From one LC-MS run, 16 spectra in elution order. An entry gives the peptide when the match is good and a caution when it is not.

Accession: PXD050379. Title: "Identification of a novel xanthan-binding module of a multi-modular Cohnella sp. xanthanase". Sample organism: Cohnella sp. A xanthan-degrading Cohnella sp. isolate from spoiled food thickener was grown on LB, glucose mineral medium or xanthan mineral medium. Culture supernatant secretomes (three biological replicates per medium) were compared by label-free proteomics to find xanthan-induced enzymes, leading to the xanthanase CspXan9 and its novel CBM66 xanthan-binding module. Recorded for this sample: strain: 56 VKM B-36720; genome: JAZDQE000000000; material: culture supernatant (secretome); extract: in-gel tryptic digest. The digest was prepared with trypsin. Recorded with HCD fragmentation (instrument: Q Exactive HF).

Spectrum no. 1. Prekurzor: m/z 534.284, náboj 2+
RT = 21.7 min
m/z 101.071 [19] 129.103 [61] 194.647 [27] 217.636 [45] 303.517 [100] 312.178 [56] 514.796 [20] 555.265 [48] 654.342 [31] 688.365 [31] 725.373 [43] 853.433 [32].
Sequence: ITQAVGADHR, probability 98%
Mods: none
Molecular formula: C44H74N16O15
Ions assigned: 101.071 (imm(Q)) | 312.178 (y2) | 555.265 (y5) | 654.342 (y6) | 725.373 (y7) | 853.433 (y8)

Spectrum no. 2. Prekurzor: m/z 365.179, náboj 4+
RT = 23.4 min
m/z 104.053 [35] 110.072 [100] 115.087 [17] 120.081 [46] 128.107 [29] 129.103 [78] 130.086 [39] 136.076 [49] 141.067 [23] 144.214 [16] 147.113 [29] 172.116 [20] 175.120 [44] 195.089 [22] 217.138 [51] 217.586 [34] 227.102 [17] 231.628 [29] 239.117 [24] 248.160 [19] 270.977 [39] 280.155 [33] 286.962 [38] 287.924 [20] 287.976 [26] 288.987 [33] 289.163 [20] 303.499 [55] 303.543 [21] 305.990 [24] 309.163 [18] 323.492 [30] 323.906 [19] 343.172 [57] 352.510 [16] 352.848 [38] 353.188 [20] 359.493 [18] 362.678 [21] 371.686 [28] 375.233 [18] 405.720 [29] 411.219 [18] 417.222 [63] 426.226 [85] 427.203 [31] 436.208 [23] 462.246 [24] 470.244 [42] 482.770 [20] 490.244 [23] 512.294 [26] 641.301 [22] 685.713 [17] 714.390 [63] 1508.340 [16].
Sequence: GERFPETTNHNR, probability 98%
Mods: none
Molecular formula: C60H92N22O21
Ions assigned: 110.072 (imm(H)) | 120.081 (imm(F)) | 175.120 (y1) | 289.163 (y2) | 323.492 (y8³⁺) | 343.172 (b3) | 362.678 (y6-H2O²⁺) | 371.686 (y6²⁺) | 426.226 (y3) | 427.203 (y7-H2O²⁺) | 436.208 (y7²⁺) | 462.246 (a4) | 490.244 (b4)

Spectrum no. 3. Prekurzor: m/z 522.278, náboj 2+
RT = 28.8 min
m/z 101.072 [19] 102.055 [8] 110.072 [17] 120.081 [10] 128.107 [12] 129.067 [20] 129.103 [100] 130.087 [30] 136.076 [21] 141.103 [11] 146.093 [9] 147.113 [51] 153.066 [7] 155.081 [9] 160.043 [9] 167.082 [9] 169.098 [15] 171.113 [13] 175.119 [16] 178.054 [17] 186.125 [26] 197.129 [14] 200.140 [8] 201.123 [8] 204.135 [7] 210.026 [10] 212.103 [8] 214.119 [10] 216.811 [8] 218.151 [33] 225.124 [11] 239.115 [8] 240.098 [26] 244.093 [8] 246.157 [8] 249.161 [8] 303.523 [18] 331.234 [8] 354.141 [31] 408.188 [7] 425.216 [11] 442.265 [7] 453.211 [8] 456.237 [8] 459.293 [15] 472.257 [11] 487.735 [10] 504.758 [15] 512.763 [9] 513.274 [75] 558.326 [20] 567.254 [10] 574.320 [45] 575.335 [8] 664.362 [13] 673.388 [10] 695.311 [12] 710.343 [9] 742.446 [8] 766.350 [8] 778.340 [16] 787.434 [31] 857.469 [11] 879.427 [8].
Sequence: QQNVDQLAK, probability 99%
Mods: none
Molecular formula: C43H74N14O16
Ions assigned: 101.072 (a1) | 129.103 (y1-H2O) | 130.087 (y1-NH3) | 147.113 (y1) | 186.125 (int(NV-CO)) | 200.140 (y2-H2O) | 201.123 (y2-NH3) | 214.119 (int(NV)) | 218.151 (y2) | 239.115 (b2-H2O) | 240.098 (b2-NH3) | 244.093 (int(DQ)) | 331.234 (y3) | 354.141 (b3-NH3) | 442.265 (y4-NH3) | 453.211 (b4-NH3) | 459.293 (y4) | 513.274 (precursor-H2O²⁺) | 567.254 (b5-H2O) | 574.320 (y5) | 673.388 (y6) | 695.311 (b6-H2O) | 787.434 (y7) | 879.427 (b8-H2O)

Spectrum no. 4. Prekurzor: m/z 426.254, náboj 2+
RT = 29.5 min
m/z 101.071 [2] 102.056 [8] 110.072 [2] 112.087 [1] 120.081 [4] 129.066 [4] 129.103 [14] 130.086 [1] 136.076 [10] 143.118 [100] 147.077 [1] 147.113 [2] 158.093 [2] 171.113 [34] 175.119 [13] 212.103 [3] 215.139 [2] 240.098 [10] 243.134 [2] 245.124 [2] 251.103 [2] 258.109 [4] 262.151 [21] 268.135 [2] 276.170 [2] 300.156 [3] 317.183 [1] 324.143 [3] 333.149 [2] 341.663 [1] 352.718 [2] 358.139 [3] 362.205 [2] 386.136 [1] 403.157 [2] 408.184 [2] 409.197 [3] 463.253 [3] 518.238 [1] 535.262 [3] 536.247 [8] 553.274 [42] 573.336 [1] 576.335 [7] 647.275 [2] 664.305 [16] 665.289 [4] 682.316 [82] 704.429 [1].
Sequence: FKITGTGK, probability 90%
Mods: none
Molecular formula: C39H66N10O11
Ions assigned: 120.081 (imm(F)) | 129.103 (y1-H2O) | 130.086 (y1-NH3) | 147.113 (y1) | 276.170 (b2) | 352.718 (y7²⁺) | 362.205 (y4) | 463.253 (y5) | 576.335 (y6) | 704.429 (y7)

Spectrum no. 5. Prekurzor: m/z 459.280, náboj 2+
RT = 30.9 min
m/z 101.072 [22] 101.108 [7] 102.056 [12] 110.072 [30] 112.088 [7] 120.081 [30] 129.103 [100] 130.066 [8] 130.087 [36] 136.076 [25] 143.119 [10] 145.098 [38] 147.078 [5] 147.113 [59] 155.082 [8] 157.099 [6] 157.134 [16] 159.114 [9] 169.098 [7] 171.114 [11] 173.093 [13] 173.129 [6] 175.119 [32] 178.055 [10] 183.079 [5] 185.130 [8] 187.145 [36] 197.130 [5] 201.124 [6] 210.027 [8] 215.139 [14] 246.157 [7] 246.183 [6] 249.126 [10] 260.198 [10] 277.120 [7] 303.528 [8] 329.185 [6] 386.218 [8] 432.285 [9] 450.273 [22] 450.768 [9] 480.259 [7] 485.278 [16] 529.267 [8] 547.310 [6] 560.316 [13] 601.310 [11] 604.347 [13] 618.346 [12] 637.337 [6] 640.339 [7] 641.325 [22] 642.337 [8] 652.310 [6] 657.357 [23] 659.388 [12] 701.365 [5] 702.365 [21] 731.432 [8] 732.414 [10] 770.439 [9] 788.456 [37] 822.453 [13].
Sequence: unassigned

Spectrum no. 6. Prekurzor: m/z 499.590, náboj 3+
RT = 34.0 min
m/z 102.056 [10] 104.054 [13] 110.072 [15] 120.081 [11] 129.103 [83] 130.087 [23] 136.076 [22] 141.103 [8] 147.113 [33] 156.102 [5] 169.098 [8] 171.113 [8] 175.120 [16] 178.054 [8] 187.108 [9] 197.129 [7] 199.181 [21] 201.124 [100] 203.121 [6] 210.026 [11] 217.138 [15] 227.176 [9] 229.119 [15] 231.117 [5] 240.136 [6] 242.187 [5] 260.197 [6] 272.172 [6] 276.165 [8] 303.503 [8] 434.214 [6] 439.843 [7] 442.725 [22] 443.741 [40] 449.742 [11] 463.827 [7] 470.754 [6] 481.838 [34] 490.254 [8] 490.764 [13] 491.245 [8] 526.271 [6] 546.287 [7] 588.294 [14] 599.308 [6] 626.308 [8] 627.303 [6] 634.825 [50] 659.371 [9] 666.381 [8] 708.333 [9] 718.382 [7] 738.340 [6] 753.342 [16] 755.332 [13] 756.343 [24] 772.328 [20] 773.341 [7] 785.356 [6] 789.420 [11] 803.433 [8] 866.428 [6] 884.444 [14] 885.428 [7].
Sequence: DIAEQHHGTTFLK, probability 95%
Mods: none
Molecular formula: C66H101N19O21
Ions assigned: 102.056 (imm(E)) | 110.072 (imm(H)) | 120.081 (imm(F)) | 129.103 (y1-H2O) | 130.087 (y1-NH3) | 147.113 (y1) | 201.124 (a2) | 229.119 (b2) | 242.187 (y2-H2O) | 260.197 (y2) | 470.754 (y8²⁺) | 526.271 (y9-NH3²⁺) | 599.308 (y10²⁺) | 626.308 (y11-NH3²⁺) | 634.825 (y11²⁺) | 666.381 (y6)

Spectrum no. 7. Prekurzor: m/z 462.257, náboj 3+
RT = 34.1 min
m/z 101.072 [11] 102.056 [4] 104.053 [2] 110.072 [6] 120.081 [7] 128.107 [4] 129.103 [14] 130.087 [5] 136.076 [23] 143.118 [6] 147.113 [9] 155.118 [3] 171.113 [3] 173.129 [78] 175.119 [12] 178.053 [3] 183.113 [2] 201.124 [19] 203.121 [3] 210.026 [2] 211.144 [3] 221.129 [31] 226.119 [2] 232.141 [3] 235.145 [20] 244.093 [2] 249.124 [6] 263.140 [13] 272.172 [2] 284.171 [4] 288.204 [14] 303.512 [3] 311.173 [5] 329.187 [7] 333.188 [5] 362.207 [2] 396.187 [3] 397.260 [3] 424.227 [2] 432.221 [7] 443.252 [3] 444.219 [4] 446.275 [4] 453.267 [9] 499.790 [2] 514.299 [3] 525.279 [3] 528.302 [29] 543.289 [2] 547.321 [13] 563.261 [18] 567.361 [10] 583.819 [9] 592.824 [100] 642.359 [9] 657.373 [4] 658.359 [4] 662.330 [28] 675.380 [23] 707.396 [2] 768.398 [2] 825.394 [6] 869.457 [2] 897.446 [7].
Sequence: TVEGISRQPELR, probability 98%
Mods: none
Molecular formula: C58H101N19O20
Ions assigned: 101.072 (imm(Q)) | 102.056 (imm(E)) | 143.118 (int(GI-CO)) | 171.113 (int(GI)) | 173.129 (a2) | 175.119 (y1) | 183.113 (b2-H2O) | 201.124 (b2) | 226.119 (int(QP)) | 288.204 (y2) | 443.252 (y7²⁺) | 499.790 (y8²⁺) | 514.299 (y4) | 528.302 (y9²⁺) | 583.819 (y10-H2O²⁺) | 592.824 (y10²⁺) | 642.359 (y5)

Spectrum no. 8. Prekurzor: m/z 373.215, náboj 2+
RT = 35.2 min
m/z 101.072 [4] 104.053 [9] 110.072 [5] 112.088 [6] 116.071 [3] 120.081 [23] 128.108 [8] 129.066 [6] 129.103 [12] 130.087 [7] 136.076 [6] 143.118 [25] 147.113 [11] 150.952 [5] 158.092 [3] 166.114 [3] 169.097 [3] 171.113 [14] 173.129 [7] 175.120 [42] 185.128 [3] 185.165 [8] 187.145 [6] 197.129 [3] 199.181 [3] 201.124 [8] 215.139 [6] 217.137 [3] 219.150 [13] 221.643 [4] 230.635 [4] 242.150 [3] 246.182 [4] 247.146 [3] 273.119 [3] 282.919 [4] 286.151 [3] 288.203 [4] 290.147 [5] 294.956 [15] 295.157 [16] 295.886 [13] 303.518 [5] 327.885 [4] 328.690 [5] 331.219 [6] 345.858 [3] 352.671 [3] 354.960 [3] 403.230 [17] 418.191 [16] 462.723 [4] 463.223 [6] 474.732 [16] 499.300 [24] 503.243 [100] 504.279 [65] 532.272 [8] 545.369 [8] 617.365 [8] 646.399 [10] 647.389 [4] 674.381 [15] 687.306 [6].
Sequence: ALGLTDR, probability 30% or IAGTLDR, probability 25%
The fragments do not clearly separate these candidates.
Ions assigned for the leading candidate: 112.088 (imm(R-NH3)) | 158.092 (y1-NH3) | 175.120 (y1) | 185.128 (b2) | 242.150 (b3) | 273.119 (y2-NH3) | 290.147 (y2) | 328.690 (y6-H2O²⁺) | 504.279 (y4) | 674.381 (y6)

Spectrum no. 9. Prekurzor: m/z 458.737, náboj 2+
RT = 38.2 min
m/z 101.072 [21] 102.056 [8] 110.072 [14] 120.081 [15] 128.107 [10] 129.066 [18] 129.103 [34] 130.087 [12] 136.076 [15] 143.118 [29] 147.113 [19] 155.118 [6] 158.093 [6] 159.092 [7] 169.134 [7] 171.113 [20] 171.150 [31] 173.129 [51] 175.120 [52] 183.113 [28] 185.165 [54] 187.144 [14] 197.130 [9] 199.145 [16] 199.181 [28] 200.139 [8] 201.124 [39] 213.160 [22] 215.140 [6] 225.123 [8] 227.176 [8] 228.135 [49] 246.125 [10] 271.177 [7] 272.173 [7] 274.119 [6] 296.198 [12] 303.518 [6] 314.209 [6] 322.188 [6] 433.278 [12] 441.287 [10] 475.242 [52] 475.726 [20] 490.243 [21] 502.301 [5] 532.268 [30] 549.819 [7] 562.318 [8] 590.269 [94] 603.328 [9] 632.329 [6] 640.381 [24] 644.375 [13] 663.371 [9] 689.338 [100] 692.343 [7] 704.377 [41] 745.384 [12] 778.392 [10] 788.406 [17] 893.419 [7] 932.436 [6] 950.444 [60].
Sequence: GAVVDWNR, probability 85%
Mods: none
Molecular formula: C40H61N13O12
Ions assigned: 101.072 (a2) | 129.066 (b2) | 158.093 (y1-NH3) | 159.092 (imm(W)) | 175.120 (y1) | 200.139 (a3) | 228.135 (b3) | 475.242 (y3) | 590.269 (y4) | 689.338 (y5) | 788.406 (y6)
Further peaks fit a co-eluting peptide: LSIIGDDTETGKK, 3+, precursor 459.58. Ions: 147.113 (y1) | 201.124 (b2) | 314.209 (b3) | 433.278 (y4) | 562.318 (y5) | 663.371 (y6) | 778.392 (y7) | 893.419 (y8) | 950.444 (y9)

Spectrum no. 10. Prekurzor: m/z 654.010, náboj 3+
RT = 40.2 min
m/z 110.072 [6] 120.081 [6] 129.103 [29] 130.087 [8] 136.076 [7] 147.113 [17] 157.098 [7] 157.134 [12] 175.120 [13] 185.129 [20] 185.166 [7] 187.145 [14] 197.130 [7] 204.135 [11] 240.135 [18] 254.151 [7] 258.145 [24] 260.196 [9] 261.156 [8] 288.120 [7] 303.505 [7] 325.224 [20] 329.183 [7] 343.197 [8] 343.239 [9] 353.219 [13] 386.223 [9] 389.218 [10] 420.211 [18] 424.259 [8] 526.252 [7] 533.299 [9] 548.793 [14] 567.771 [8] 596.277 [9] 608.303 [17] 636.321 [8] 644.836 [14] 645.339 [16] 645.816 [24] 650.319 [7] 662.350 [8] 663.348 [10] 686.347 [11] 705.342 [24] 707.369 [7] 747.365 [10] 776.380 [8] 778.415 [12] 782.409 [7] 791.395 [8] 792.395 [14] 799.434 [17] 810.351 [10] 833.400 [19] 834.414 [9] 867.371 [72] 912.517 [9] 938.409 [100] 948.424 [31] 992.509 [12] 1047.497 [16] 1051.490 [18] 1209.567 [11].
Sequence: unassigned
Part of the spectrum fits: VGTIAGC[+57.0215]MVTDGK, 2+, precursor 654.82. Ions: 147.113 (y1) | 157.098 (b2) | 204.135 (y2) | 258.145 (b3) | 420.211 (y4) | 650.319 (y6) | 810.351 (y7) | 867.371 (y8) | 938.409 (y9) | 1051.490 (y10) | 1209.567 (y12)

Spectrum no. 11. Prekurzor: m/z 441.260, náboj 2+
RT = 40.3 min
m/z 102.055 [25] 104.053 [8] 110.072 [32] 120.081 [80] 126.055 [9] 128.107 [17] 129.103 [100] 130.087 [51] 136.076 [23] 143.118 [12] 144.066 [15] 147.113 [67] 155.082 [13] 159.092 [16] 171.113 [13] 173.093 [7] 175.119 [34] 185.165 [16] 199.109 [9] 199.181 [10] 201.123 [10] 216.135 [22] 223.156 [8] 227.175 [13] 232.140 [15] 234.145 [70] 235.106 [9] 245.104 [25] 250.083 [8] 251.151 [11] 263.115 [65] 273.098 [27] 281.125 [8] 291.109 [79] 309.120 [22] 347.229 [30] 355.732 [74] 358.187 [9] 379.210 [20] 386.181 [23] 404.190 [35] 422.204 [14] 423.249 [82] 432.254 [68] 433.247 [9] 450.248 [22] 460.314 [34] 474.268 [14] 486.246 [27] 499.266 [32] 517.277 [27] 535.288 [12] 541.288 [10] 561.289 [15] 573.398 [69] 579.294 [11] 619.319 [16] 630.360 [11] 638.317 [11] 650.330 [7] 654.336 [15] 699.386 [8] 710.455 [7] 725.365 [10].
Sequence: unidentified

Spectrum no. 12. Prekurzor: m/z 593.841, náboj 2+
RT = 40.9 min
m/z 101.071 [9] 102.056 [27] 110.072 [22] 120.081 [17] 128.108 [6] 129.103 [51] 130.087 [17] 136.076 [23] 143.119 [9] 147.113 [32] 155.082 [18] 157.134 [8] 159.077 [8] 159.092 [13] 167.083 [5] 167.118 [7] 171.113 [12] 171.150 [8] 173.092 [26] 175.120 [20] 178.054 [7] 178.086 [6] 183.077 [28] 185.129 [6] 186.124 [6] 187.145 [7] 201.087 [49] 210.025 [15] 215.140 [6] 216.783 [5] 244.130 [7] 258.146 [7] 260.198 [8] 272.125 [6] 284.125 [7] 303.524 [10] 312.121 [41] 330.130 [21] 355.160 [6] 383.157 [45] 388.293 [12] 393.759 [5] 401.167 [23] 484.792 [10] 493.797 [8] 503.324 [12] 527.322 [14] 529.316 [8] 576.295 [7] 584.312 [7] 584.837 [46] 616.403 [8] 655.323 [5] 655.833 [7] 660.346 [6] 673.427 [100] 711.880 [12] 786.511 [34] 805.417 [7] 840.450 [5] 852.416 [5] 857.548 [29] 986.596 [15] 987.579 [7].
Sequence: AEAEAVLKDLK, probability 85%
Mods: none
Molecular formula: C52H91N13O18
Ions assigned: 102.056 (imm(E)) | 129.103 (y1-H2O) | 130.087 (y1-NH3) | 147.113 (y1) | 173.092 (a2) | 183.077 (b2-H2O) | 201.087 (b2) | 244.130 (a3) | 260.198 (y2) | 272.125 (b3) | 312.121 (int(EAE-H2O)) | 330.130 (int(EAE)) | 383.157 (b4-H2O) | 393.759 (y7²⁺) | 401.167 (b4) | 484.792 (y9-H2O²⁺) | 493.797 (y9²⁺) | 503.324 (y4) | 584.837 (precursor-H2O²⁺) | 616.403 (y5) | 786.511 (y7) | 986.596 (y9)

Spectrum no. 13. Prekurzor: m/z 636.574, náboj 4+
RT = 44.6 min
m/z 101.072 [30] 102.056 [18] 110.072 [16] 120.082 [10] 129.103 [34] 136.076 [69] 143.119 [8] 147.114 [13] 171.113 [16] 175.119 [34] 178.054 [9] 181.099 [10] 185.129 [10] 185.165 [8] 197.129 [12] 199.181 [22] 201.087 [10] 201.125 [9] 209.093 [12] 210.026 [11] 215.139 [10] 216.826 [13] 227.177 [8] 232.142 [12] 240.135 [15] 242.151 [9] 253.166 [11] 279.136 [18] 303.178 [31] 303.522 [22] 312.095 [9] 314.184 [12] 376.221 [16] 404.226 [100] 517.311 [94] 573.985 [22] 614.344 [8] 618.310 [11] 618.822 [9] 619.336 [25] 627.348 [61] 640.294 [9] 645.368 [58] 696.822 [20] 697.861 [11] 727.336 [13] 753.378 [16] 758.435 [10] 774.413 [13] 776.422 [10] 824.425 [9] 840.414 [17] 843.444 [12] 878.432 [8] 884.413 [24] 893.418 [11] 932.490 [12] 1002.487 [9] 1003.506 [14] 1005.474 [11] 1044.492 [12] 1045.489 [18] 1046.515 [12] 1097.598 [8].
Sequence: unassigned

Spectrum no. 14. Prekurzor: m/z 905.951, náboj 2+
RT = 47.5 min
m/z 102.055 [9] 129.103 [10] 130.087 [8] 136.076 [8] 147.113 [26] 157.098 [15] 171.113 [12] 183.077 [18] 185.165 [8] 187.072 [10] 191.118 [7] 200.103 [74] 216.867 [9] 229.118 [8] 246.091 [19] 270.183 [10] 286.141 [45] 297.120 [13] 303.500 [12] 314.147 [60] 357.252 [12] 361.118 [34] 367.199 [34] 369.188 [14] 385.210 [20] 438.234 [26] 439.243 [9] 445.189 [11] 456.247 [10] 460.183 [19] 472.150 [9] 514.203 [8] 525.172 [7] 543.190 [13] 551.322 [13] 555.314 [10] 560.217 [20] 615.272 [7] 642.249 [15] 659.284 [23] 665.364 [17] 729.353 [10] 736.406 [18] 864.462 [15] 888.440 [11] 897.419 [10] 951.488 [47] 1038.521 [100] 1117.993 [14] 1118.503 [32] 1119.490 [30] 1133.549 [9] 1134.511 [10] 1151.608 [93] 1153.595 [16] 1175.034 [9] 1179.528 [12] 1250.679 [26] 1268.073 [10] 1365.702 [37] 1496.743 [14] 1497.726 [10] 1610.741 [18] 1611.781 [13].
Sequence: unknown

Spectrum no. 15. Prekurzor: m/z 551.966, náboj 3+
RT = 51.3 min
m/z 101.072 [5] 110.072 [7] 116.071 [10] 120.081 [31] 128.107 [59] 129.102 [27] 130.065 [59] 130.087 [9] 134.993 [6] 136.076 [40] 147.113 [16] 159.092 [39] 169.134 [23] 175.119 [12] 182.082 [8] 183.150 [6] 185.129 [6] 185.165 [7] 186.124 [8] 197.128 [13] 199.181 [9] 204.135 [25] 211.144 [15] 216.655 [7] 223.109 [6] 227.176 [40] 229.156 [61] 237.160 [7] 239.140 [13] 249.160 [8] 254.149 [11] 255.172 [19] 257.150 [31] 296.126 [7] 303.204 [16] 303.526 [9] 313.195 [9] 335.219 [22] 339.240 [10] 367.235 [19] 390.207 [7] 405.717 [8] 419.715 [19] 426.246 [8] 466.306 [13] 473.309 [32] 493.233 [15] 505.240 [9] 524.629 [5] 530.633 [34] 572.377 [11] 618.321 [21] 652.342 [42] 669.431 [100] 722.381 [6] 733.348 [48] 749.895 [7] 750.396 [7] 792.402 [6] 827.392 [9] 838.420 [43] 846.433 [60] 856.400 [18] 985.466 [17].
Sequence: no confident match

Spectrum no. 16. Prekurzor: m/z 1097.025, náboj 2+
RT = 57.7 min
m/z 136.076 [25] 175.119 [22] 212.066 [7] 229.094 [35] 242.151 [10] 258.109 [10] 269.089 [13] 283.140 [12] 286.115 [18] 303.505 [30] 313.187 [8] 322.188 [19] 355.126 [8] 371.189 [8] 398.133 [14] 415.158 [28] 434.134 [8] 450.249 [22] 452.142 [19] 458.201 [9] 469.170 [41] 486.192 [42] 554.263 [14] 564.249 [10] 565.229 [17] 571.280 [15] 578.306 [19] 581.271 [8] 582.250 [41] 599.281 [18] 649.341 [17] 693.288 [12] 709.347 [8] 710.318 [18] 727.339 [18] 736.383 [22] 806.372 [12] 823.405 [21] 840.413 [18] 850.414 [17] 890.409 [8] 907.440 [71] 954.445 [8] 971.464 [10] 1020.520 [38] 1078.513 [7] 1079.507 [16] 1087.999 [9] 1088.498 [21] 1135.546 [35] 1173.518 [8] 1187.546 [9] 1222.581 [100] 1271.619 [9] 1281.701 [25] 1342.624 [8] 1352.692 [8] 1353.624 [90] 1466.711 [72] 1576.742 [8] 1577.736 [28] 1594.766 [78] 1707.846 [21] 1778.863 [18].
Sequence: unassigned